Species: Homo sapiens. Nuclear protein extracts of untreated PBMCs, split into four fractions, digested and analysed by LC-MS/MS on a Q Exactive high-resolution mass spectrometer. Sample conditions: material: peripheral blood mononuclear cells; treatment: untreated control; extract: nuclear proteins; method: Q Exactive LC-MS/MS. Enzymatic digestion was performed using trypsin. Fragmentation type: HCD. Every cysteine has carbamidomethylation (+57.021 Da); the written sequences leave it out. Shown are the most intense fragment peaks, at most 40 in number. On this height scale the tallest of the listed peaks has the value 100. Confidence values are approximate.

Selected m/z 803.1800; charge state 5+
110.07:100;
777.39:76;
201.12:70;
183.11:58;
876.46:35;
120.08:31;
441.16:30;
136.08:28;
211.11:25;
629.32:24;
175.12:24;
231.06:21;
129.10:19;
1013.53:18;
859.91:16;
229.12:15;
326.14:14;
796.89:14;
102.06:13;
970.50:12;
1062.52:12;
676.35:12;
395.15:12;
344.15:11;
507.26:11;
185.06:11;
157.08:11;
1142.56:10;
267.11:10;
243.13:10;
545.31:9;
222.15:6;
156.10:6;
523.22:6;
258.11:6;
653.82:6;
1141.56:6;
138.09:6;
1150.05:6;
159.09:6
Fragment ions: 175.12 y1 +R, 545.31 y4 +LQE, 676.35 y5 +M, 777.39 y6 +T, 876.46 y7 +V, 1013.53 y8 +H, 507.26 y8++, 1142.56 y9 +E, 859.91 y14++, 1150.05 y20++, 229.12 b2 +EV, 344.15 b3 +D, 211.11 b2-H2O, 326.14 b3-H2O, 441.16 b4-H2O, 102.06 a1, 201.12 a2, 231.06 internal DD, 243.13 internal LE, 258.11 internal QE, 267.11 internal HE, 110.07 imm. H, 136.08 imm. Y, 159.09 imm. W
Sequence: EVDDLEQ[Deamidated]WIAEREVVAGSHELGQDYEHVTMLQER - toss-up or EVDDLEQWIAEREVVAGSHELGQDYEHVTMLQER via the M+1 peak - long shot
Species: Homo sapiens
Measured neutral mass: 4010.864 Da